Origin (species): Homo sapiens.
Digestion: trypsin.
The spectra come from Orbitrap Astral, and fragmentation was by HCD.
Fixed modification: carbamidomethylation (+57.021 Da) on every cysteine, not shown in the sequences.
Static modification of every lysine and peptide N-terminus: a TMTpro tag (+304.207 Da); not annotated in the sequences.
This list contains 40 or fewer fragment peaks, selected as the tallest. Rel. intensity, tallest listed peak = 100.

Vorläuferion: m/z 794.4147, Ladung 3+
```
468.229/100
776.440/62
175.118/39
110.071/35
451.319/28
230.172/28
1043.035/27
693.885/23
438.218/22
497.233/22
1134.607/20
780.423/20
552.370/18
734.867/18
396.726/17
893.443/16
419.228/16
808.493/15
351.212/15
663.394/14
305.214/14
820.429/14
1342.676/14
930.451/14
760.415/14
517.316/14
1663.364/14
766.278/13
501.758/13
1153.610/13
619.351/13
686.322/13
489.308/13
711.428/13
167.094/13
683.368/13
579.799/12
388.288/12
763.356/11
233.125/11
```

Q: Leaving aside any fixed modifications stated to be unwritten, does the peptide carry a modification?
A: No reportable modification.

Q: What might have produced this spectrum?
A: SQYHDLQAPDNQQTK
Conf.: 0.99
Competing matches: none close

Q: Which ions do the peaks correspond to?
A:
- y1, 451.319
- y2, 552.370
- y4, 808.493
- y7, 1134.607
- b3, 683.368
- b4, 820.429
- b5^2+, 468.229
- y3-NH3, 663.394
- b7-H2O^2+, 579.799
- immonium H, 110.071
- whole tag, 305.214